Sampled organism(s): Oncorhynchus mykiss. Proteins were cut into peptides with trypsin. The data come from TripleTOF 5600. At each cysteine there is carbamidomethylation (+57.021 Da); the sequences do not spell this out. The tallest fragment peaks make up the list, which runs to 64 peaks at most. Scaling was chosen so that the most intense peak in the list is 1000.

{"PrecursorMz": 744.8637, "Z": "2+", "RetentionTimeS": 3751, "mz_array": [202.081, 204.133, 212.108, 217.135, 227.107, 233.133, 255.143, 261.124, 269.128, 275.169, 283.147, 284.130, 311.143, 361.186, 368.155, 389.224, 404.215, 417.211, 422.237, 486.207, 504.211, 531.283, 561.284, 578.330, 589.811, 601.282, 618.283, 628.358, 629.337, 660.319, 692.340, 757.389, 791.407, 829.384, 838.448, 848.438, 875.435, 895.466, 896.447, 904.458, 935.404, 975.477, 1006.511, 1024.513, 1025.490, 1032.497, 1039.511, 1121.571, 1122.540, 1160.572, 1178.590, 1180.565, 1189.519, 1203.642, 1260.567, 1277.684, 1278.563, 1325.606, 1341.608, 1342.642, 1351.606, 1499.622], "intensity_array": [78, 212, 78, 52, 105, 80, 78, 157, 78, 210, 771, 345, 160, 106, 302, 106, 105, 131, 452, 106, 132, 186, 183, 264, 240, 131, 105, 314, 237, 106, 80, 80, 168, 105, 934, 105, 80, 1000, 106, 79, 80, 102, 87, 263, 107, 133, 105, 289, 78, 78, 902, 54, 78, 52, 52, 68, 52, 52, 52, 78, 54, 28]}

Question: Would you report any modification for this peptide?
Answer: No, none to report.

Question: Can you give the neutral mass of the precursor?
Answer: Neutral mass: 1487.713 Da; formula: (m/z − 1.00728) × 2.

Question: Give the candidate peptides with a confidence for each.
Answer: FYGPEGPYGVFAGK (almost certain)

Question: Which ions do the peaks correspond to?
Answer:
mz,ion
204.133,y2
275.169,y3
422.237,y4
578.330,y6
838.448,y8
895.466,y9
1024.513,y10
1121.571,y11
561.284,y11^2+
1178.590,y12
311.143,b2
368.155,b3
1006.511,y10-18
1160.572,y12-18
283.147,a2
261.124,internal-PY
417.211,internal-PYGV

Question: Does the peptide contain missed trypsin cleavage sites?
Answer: No missed cleavages.

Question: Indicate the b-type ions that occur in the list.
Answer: b2 and b3.

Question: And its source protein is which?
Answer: Membrane-associated progesterone receptor component 1 (A0A8C7QQ71), residues 137 to 150 (other genes whose proteins hold it: 2).